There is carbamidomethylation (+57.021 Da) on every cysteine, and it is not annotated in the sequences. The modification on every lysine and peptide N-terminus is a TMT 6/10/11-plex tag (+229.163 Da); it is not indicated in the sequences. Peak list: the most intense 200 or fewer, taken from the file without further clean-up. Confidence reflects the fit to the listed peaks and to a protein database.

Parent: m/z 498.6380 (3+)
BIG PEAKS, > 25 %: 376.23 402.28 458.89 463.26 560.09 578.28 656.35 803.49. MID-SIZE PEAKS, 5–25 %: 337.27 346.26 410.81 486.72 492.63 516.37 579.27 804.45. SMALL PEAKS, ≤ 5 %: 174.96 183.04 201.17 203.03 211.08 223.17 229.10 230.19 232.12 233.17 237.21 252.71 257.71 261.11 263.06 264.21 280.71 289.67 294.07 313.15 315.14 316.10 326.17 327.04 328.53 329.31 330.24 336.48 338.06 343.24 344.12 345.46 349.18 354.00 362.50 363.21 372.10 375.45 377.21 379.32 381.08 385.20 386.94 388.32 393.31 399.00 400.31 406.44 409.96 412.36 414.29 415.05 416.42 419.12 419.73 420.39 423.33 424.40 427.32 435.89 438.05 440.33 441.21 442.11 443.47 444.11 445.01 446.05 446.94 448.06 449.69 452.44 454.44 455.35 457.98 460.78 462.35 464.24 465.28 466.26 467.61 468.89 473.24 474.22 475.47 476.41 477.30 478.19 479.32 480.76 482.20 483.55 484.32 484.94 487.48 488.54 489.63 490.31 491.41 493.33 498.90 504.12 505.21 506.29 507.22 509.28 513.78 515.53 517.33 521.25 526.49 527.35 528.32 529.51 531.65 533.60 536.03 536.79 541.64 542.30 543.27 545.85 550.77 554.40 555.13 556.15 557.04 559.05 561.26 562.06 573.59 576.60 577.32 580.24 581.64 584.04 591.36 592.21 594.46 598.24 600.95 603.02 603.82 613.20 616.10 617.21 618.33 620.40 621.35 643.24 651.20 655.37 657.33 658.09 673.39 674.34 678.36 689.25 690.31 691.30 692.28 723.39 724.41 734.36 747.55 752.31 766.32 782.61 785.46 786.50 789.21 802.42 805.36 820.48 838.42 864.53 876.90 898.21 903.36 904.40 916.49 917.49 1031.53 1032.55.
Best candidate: IALEFLDSK (prob. 99%)
Modified residues: only the fixed ones
Calculated mass: 1492.8907 Da
Precursor error: +1.0 ppm
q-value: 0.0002
Protein: FAST kinase domain-containing protein 1, mitochondrial (FASTKD1, Q53R41)
Location: 777-785
Identified fragments: 337.27 = y4-H2O++; 346.26 = y4++; 376.23 = y1+; 377.21 = y1+ M+1; 402.28 = b5++; 410.81 = y5-H2O++; 419.73 = y5++; 458.89 = b6++; 463.26 = y2+; 464.24 = y2+ M+1; 492.63 = p-H2O+++; 516.37 = b7++; 527.35 = b3+; 528.32 = b3+ M+1; 560.09 = b8++; 578.28 = y3+; 579.27 = y3+ M+1; 656.35 = b4+; 657.33 = b4+ M+1; 673.39 = y4-H2O+; 674.34 = y4-H2O+ M+1; 691.30 = y4+; 692.28 = y4+ M+1; 803.49 = b5+; 804.45 = b5+ M+1; 916.49 = b6+; 917.49 = b6+ M+1

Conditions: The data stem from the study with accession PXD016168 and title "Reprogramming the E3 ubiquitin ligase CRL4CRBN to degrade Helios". The sample originates from Homo sapiens. Sample details: run type: fraction series; strain: Jurkat; material: cells; health: T-cell acute lymphoblastic leukemia cell line; time: 4 hours; tmt channels: vehicle (DMSO) x3, ALV1 1 µM, ALV2 1 µM; fraction: 4. Protein cleavage by trypsin. Acquisition: CID on Orbitrap Fusion Lumos. Fragments were measured at unit resolution, so match them within 0.5 m/z.